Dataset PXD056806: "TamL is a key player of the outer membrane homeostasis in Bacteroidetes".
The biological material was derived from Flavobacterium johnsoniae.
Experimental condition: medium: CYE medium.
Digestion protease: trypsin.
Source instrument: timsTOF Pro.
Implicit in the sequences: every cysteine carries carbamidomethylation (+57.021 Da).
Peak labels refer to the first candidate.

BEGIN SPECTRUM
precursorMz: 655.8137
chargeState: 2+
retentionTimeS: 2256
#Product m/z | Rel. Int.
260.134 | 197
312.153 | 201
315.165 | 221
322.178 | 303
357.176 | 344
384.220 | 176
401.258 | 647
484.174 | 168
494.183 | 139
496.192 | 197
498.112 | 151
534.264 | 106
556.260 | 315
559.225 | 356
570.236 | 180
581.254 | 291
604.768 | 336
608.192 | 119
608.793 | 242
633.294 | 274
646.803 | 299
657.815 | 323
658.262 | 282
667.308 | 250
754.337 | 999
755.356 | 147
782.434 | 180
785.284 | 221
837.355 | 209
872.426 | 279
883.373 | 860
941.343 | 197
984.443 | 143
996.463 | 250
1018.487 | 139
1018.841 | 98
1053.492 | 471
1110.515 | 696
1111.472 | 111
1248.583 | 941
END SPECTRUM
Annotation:
* 315.165 = b4
* 357.176 = int(GGIE)
* 534.264 = y4-H2O
* 646.803 = prec-H2O 2+
* 667.308 = y5
* 754.337 = y6
* 883.373 = y7
* 996.463 = y8
* 1053.492 = y9
* 1110.515 = y10
Call: TVGGIESDETFR
Confidence: high, 99%
Modified residues: none | Chemical formula: C55H87N15O22 | Calculated mass: 1309.6150 Da | Precursor error: -1.6 ppm | Share of listed intensity explained: 37% | Cleavages seen: 6 of 11 | Protein: SMI1 / KNR4 family (SUKH-1) (SAMN05444388_111125, A0A1M5THN7) | Organism: Flavobacterium johnsoniae | Neutral mass: 1309.613 Da